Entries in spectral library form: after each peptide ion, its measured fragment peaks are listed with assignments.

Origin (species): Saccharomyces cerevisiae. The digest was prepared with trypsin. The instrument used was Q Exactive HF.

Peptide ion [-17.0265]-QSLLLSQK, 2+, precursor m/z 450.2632
* (70.065,67)
* (72.081,73)
* (74.060,12)
* (84.045,26) "a1"
* (84.081,73) "immonium K-NH3"
* (86.097,999) "immonium L/I"
* (91.058,14)
* (98.060,13)
* (101.071,57) "immonium Q"
* (102.055,13)
* (105.066,25)
* (110.071,28)
* (116.071,10)
* (120.081,48)
* (126.055,11)
* (129.102,98) "y1-H2O"
* (130.086,56) "y1-NH3"
* (136.075,24)
* (147.113,117) "y1"
* (158.092,11)
* (171.076,11) "a2"
* (173.128,23) "internal-SL-CO"
* (175.119,21)
* (181.061,17) "b2-H2O"
* (183.150,15)
* (185.128,11)
* (199.072,22) "b2"
* (199.180,46) "internal-LL-CO"
* (201.124,21) "internal-SL"
* (211.144,56)
* (216.097,59) "internal-SQ"
* (227.174,25) "internal-LL"
* (240.134,21)
* (257.161,28) "y2-H2O"
* (258.144,69) "y2-NH3"
* (266.149,25)
* (275.171,40) "y2"
* (294.145,20) "b3-H2O"
* (309.154,25)
* (311.174,11)
* (312.153,31) "b3"
* (327.165,13)
* (345.179,14) "y3-NH3"
* (361.028,14)
* (362.027,11)
* (362.203,191) "y3"
* (363.022,21)
* (397.243,25) "a4"
* (425.240,15) "b4"
* (457.274,23) "y4-H2O"
* (475.287,140) "y4"
* (588.371,42) "y5"
How sure: near certain, 99%

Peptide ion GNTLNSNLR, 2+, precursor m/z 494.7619
* (69.070,39)
* (70.029,32)
* (70.065,480)
* (72.081,339)
* (74.060,186) "immonium T"
* (83.061,49)
* (84.045,243)
* (84.081,464)
* (86.097,999) "immonium L/I"
* (87.055,117) "immonium N"
* (88.039,57)
* (95.061,36)
* (100.087,34)
* (101.071,77)
* (102.055,167)
* (110.071,302)
* (112.076,28)
* (112.087,51) "immonium R-NH3"
* (113.071,42)
* (115.050,34)
* (115.087,75)
* (116.071,70)
* (120.081,246)
* (125.071,48)
* (126.055,46)
* (127.050,128)
* (128.071,44)
* (128.107,160)
* (129.102,435)
* (130.086,162)
* (136.076,358)
* (141.066,32)
* (143.081,37)
* (147.113,209)
* (152.070,42)
* (155.045,112) "b2-NH3"
* (155.081,54)
* (158.092,69) "y1-NH3"
* (159.077,33)
* (167.081,49)
* (169.134,73)
* (171.076,48)
* (171.113,55)
* (172.071,272) "b2"
* (173.128,76)
* (175.119,341) "y1"
* (181.061,31)
* (183.113,35)
* (183.149,36)
* (185.092,39)
* (185.128,74)
* (185.164,35)
* (187.144,193)
* (189.087,31)
* (195.112,42)
* (197.128,75)
* (201.123,53)
* (202.081,58)
* (207.112,55)
* (210.087,38)
* (212.067,40)
* (212.102,31)
* (213.087,47)
* (213.122,45)
* (215.139,54)
* (226.117,41)
* (227.114,62)
* (233.164,50)
* (234.145,45)
* (235.107,71)
* (238.082,58)
* (240.135,42)
* (244.165,77)
* (245.124,34) "a3"
* (249.158,60)
* (252.108,36)
* (255.108,200) "b3-H2O"
* (256.093,29) "b3-NH3"
* (259.140,30)
* (260.197,64)
* (271.176,31) "y2-NH3"
* (273.119,169) "b3"
* (276.167,39)
* (288.203,57) "y2"
* (297.155,54)
* (311.172,28)
* (316.125,29) "internal-NSN"
* (323.169,75)
* (340.196,45)
* (341.181,66)
* (385.220,33) "y3-NH3"
* (402.246,52) "y3"
* (489.279,201) "y4"
* (514.299,36)
* (586.296,97) "y5-NH3"
* (603.321,607) "y5"
* (694.339,52)
* (716.404,225) "y6"
* (719.358,33)
* (817.455,97) "y7"
How sure: near certain, 99%

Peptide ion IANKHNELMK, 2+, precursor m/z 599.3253
* (83.061,134)
* (84.045,152) "immonium E-H2O"
* (84.081,799) "immonium K-NH3"
* (86.097,911) "immonium L/I"
* (86.102,41)
* (87.056,128) "immonium N"
* (95.061,46)
* (101.071,52)
* (102.055,201) "immonium E"
* (104.053,57) "immonium M"
* (110.071,717) "immonium H"
* (111.055,44)
* (112.076,36)
* (112.087,138)
* (114.055,34)
* (115.087,34)
* (125.071,51)
* (128.071,108)
* (129.102,999) "y1-H2O"
* (130.086,383) "y1-NH3"
* (136.076,319)
* (139.087,40)
* (141.103,33)
* (143.081,46)
* (144.066,37)
* (147.113,649) "y1"
* (152.071,51)
* (157.134,261) "a2"
* (158.093,45)
* (166.098,45)
* (167.081,33)
* (171.076,32)
* (171.113,99)
* (173.128,58)
* (175.119,521)
* (183.149,36)
* (185.093,46)
* (185.129,277) "b2"
* (187.071,33)
* (193.097,35)
* (197.092,37)
* (197.129,34)
* (202.083,43)
* (209.091,44)
* (212.104,35)
* (213.088,36)
* (226.118,188)
* (228.135,43)
* (230.077,37)
* (231.124,119)
* (234.145,183)
* (235.120,34)
* (243.146,44)
* (244.092,60)
* (244.166,160)
* (249.160,43)
* (252.109,62)
* (268.167,61)
* (272.172,34)
* (275.174,33)
* (278.153,156) "y2"
* (289.160,111)
* (303.177,38)
* (322.148,38)
* (356.192,63)
* (381.151,51) "internal-HNE"
* (413.202,35)
* (415.211,33)
* (434.203,33)
* (446.760,43)
* (459.244,121)
* (479.758,36)
* (494.234,49) "internal-HNEL"
* (500.289,54)
* (507.267,50) "y8²⁺"
* (524.279,44)
* (531.252,34)
* (542.294,292)
* (542.784,62) "y9²⁺"
* (543.282,108)
* (550.295,56)
* (566.288,91)
* (568.771,37)
* (581.323,194)
* (582.312,54)
* (582.397,141)
* (589.266,198)
* (590.278,38)
* (590.813,36) "parent-NH3²⁺"
* (601.329,136)
* (619.271,32)
* (634.320,53) "y5"
* (677.303,104)
* (736.369,36)
* (771.380,261) "y6"
* (790.372,59) "b7-NH3"
* (807.404,36) "b7"
* (814.343,33)
* (920.490,37) "b8"
* (1014.511,41)
How sure: near certain, 98%

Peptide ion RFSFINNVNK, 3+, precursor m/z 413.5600
* (86.097,999) "immonium L/I"
* (87.055,84) "immonium N"
* (88.039,19)
* (99.055,14)
* (99.092,35)
* (100.076,46)
* (102.055,32)
* (110.071,80)
* (112.087,18) "immonium R-NH3"
* (112.112,112)
* (114.091,16)
* (115.087,18)
* (117.066,19)
* (120.081,248) "immonium F"
* (127.086,16)
* (128.071,17)
* (128.107,31)
* (129.102,241) "y1-H2O"
* (130.086,95) "y1-NH3"
* (136.076,57)
* (141.102,14)
* (143.081,14)
* (143.118,33)
* (145.061,18)
* (147.113,115) "y1"
* (155.081,35)
* (157.097,15)
* (157.109,17)
* (158.092,15)
* (169.097,21)
* (171.113,28)
* (173.129,17)
* (175.118,79)
* (183.113,15)
* (183.149,59)
* (184.072,18)
* (185.165,18)
* (186.123,49) "internal-NV-CO"
* (187.143,22)
* (195.088,23)
* (196.144,13)
* (197.129,13)
* (199.180,33)
* (201.123,19)
* (207.111,17)
* (209.092,24)
* (211.143,75)
* (212.066,25)
* (214.118,20) "internal-NV"
* (225.195,82)
* (226.118,55)
* (228.134,36) "internal-IN"
* (229.093,84) "internal-NN"
* (229.118,19)
* (232.140,49)
* (244.128,37) "y2-NH3"
* (251.152,13)
* (258.143,15)
* (259.155,14)
* (260.197,20)
* (261.155,101) "y2"
* (266.113,14)
* (269.172,13)
* (272.171,43)
* (276.156,15)
* (279.156,22)
* (283.138,19)
* (287.099,14)
* (304.177,30) "b2"
* (308.172,16)
* (310.212,19)
* (311.133,20)
* (312.129,37)
* (328.162,27) "internal-NNV"
* (344.976,18)
* (345.223,103)
* (360.224,27) "y3"
* (363.213,33) "a3"
* (373.196,27) "b3-H2O"
* (375.226,16)
* (391.208,105) "b3"
* (474.267,28) "y4"
* (492.276,15)
* (493.252,16)
* (508.264,21)
* (510.282,255) "a4"
* (515.329,17)
* (520.263,15) "b4-H2O"
* (537.343,13)
* (538.276,241) "b4"
* (551.295,15)
* (568.268,15)
* (571.300,29)
* (572.326,43)
* (585.374,14)
* (588.310,59) "y5"
* (623.368,37) "a5"
* (651.359,21) "b5"
* (765.407,15) "b6"
* (830.451,16)
How sure: near certain, 99%

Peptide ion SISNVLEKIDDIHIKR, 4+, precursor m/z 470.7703
* (130.086,14)
* (130.105,14)
* (136.076,24)
* (147.112,15)
* (157.061,85)
* (166.061,26)
* (167.045,20)
* (173.128,999) "a2"
* (174.087,31) "internal-SN-CO"
* (175.119,169) "y1"
* (185.055,55)
* (185.165,57) "internal-VL-CO"
* (186.123,43) "internal-NV-CO"
* (201.123,95) "b2"
* (202.082,469) "internal-SN"
* (202.122,11)
* (213.159,28) "internal-VL"
* (214.118,17) "internal-NV"
* (215.138,33) "internal-LE-CO"
* (223.156,24) "internal-IH-CO"
* (234.123,14)
* (240.134,101) "internal-EK-H2O"
* (242.186,13) "internal-KI"
* (243.133,25) "internal-LE"
* (251.150,53) "internal-IH"
* (256.129,36)
* (258.145,25) "internal-EK"
* (273.156,21)
* (277.182,191) "y4²⁺"
* (283.140,13) "internal-SNV-H2O"
* (286.187,13) "y2-NH3"
* (297.154,13)
* (301.150,140) "internal-SNV"
* (303.213,88) "y2"
* (325.149,14)
* (333.723,147) "y5²⁺"
* (342.202,15) "internal-VLE"
* (344.145,17) "internal-IDD"
* (353.216,22) "internal-LEK-H2O"
* (357.212,14) "internal-KID"
* (369.212,17)
* (371.228,33) "internal-LEK"
* (391.239,25) "y6²⁺"
* (414.234,22) "internal-ISNV"
* (416.298,199) "y3"
* (417.244,10)
* (448.752,47) "y7²⁺"
* (460.604,20) "y11³⁺"
* (481.205,16) "internal-DDIH"
* (484.315,27) "internal-LEKI"
* (493.625,17) "y12³⁺"
* (505.292,71) "y8²⁺"
* (536.330,17) "y4-NH3"
* (543.277,13)
* (553.356,161) "y4"
* (560.656,32) "y14³⁺"
* (560.830,21) "y9-NH3²⁺"
* (569.340,130) "y9²⁺"
* (583.272,14)
* (594.286,18)
* (601.280,19)
* (624.855,82) "y10-H2O²⁺"
* (633.861,85) "y10²⁺"
* (666.440,107) "y5"
* (690.403,117) "y11²⁺"
* (695.393,20)
* (696.353,12)
* (714.358,24)
* (739.936,27) "y12²⁺"
* (740.439,31) "y12²⁺ 13C"
* (781.468,95) "y6"
* (784.459,16)
* (802.941,16)
* (879.479,15)
* (896.494,202) "y7"
* (964.511,13)
* (992.553,12) "y8-NH3"
* (1009.578,152) "y8"
* (1014.515,32)
* (1137.677,36) "y9"
* (1266.712,18) "y10"
How sure: near certain, 99%